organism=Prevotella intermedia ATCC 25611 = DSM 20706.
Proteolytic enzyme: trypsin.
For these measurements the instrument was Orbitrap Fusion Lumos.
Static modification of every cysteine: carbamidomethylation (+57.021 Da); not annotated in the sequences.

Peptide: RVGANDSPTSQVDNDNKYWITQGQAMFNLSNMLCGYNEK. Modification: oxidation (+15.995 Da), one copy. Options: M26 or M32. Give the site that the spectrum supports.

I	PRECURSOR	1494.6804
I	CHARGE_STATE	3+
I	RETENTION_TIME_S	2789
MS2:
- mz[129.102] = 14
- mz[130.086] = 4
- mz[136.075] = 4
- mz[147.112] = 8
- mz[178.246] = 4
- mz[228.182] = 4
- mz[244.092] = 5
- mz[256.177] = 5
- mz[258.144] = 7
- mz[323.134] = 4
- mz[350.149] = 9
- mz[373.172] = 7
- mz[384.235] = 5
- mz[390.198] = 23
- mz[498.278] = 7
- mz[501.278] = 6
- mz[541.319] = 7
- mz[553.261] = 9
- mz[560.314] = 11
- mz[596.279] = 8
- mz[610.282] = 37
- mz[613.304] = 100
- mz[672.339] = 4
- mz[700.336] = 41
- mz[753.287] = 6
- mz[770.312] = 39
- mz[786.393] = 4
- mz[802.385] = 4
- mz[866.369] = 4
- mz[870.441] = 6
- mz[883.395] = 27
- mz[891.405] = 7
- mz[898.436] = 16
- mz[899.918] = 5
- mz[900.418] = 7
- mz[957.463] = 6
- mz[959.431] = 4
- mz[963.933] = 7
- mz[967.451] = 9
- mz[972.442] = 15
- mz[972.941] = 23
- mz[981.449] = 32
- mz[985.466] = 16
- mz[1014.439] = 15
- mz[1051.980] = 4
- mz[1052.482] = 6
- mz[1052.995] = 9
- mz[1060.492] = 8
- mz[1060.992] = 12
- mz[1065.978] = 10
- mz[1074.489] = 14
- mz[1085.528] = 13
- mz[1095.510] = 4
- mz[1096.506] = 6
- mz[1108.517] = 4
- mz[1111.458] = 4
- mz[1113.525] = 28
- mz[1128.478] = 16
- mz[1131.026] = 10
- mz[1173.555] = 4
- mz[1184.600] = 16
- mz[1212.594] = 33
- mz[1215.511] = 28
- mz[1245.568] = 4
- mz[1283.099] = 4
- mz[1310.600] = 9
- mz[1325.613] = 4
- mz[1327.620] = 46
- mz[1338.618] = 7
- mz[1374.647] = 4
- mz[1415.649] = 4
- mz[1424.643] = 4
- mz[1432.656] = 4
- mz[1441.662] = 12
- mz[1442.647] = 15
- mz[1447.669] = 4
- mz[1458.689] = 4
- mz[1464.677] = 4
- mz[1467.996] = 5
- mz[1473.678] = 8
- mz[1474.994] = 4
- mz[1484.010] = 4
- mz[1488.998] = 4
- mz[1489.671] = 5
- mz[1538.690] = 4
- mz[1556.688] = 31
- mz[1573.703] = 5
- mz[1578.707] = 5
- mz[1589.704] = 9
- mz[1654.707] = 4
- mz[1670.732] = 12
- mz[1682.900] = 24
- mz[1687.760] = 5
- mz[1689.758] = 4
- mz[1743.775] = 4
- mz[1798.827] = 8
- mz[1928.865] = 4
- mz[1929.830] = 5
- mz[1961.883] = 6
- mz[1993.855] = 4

The modified residue is M26: RVGANDSPTSQVDNDNKYWITQGQAM[+15.9949]FNLSNMLCGYNEK. Agreement with y(8)+ at 1014.439, y(9)+ at 1128.478 and y(10)+ at 1215.511 is found for M26 but not for M32.

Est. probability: 0.99
Assigned peaks: 147.112 -> y(1)+, 390.198 -> y(3)+, 553.261 -> y(4)+, 610.282 -> y(5)+, 770.312 -> y(6)+, 883.395 -> y(7)+, 1014.439 -> y(8)+, 1128.478 -> y(9)+, 1215.511 -> y(10)+, 1442.647 -> y(12)+, 1589.704 -> y(13)+, 256.177 -> b(2)+, 384.235 -> b(4)+, 498.278 -> b(5)+, 613.304 -> b(6)+, 700.336 -> b(7)+, 898.436 -> b(9)+, 985.466 -> b(10)+, 1113.525 -> b(11)+, 1212.594 -> b(12)+, 1327.620 -> b(13)+, 1441.662 -> b(14)+, 1556.688 -> b(15)+, 1670.732 -> b(16)+, 1798.827 -> b(17)+, 899.918 -> b(17)++, 1961.883 -> b(18)+, 981.449 -> b(18)++, 1074.489 -> b(19)++, 1131.026 -> b(20)++, 129.102 -> y(1)-H2O+, 130.086 -> y(1)-NH3+, 258.144 -> y(2)-H2O+, 373.172 -> y(3)-NH3+, 753.287 -> y(6)-NH3+, 866.369 -> y(7)-NH3+, 1111.458 -> y(9)-NH3+, 1743.775 -> y(15)-CH4SO+, 1928.865 -> y(17)-CH4SO+, 596.279 -> b(6)-NH3+, 967.451 -> b(10)-H2O+, 1095.510 -> b(11)-H2O+, 1096.506 -> b(11)-NH3+, 1310.600 -> b(13)-NH3+, 1424.643 -> b(14)-NH3+, 1538.690 -> b(15)-H2O+, 891.405 -> b(17)-NH3++, 972.442 -> b(18)-H2O++, 972.941 -> b(18)-NH3++, 1065.978 -> b(19)-NH3++, 228.182 -> a(2)+, 672.339 -> a(7)+, 870.441 -> a(9)+, 1085.528 -> a(11)+, 1184.600 -> a(12)+, 1488.998 -> prec-NH3+++, 244.092 -> NE internal, 350.149 -> YW internal, 136.075 -> Imm-Y, 900.418 -> b(17)++ M+1